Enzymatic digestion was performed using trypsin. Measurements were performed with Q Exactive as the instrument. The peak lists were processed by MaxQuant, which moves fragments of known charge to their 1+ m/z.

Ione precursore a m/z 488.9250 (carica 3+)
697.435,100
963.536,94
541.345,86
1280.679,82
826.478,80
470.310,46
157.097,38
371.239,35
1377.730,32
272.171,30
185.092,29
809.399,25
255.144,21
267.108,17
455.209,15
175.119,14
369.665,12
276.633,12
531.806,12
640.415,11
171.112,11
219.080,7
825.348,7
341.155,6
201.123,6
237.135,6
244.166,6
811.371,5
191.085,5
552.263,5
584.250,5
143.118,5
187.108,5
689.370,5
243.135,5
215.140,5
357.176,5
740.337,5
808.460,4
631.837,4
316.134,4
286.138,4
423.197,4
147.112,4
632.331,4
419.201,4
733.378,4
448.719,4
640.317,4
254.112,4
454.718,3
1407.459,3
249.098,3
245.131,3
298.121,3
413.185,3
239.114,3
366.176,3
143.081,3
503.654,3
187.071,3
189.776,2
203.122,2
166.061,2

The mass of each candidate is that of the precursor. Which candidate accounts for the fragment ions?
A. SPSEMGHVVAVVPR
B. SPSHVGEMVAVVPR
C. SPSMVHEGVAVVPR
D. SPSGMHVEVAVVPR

C: SPSMVHEGVAVVPR. In terms of matched b and y ions, the counts are 12 for A, 12 for B, 16 for C and 12 for D.

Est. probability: 99%
Matched peaks: y7 = 697.435, y9 = 963.536, y5 = 541.345, y12 = 1280.679, y8 = 826.478, y4 = 470.310, a2 = 157.097, y3 = 371.239, y13 = 1377.730, y2 = 272.171, b2 = 185.092, y2-NH3 = 255.144, int. HE = 267.108, int. SMVH = 455.209, y1 = 175.119, y10++ = 531.806, y6 = 640.415, int. VA = 171.112, int. SM = 219.080, b8 = 825.348, int. VH = 237.135, int. SM-CO = 191.085, int. PSMVH = 552.263, int. VA-CO = 143.118, y13++ = 689.370, int. EGVA = 357.176, y8-H2O = 808.460, y12-H2O++ = 631.837, int. PSM = 316.134, int. EGV = 286.138, int. VHEG = 423.197, y12-NH3++ = 632.331, b3-H2O = 254.112, int. HE-H2O = 249.098, int. PSM-H2O = 298.121, b8++ = 413.185, int. HE-CO = 239.114, int. VHE = 366.176, int. EG = 187.071